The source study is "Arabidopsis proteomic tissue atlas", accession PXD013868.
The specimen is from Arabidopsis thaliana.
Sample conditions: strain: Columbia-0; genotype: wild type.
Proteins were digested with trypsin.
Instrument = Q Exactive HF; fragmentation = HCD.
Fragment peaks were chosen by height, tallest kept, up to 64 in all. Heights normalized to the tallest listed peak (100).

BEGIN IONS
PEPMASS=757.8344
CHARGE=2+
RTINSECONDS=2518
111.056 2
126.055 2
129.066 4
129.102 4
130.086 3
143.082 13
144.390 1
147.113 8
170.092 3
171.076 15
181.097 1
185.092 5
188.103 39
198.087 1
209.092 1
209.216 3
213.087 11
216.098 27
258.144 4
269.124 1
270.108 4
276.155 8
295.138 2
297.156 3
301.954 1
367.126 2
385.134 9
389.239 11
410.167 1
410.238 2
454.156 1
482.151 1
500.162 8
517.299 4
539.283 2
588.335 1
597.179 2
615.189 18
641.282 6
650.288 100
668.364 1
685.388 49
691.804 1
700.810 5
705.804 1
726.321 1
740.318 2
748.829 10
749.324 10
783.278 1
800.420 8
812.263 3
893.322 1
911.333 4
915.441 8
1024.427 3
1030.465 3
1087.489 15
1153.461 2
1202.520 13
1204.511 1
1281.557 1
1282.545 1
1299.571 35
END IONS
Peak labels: 147.113 is y(1) +K | 276.155 is y(2) +E | 389.239 is y(3) +L | 517.299 is y(4) +Q | 588.335 is y(5) +A | 685.388 is y(6) +P | 800.420 is y(7) +D | 915.441 is y(8) +D | 1030.465 is y(9) +D | 1087.489 is y(10) +G | 1202.520 is y(11) +D | 1299.571 is y(12) +P | 650.288 is y(12)++ | 700.810 is y(13)++ +T | 216.098 is b(2) +NT | 129.102 is y(1)-H2O | 130.086 is y(1)-NH3 | 258.144 is y(2)-H2O | 668.364 is y(6)-NH3 | 1281.557 is y(12)-H2O | 1282.545 is y(12)-NH3 | 641.282 is y(12)-H2O++ | 691.804 is y(13)-H2O++ | 198.087 is b(2)-H2O | 295.138 is b(3)-H2O | 410.167 is b(4)-H2O | 812.263 is b(8)-H2O | 188.103 is a(2) | 748.829 is precursor-H2O++ | 749.324 is precursor-NH3++ | 185.092 is PD-CO internal | 213.087 is PD internal | 270.108 is PDG internal | 297.156 is PAQ internal | 385.134 is PDGD internal | 410.238 is PAQL internal | 500.162 is PDGDD internal | 539.283 is PAQLE internal | 615.189 is PDGDDD internal
Likeliest peptide: NTPDGDDDPAQLEK - 0.99
Modifications: none
Theoretical neutral mass: 1513.6532 Da
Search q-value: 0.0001
Precursor neutral mass: 1513.654 Da
Residues whose order the peaks leave open: none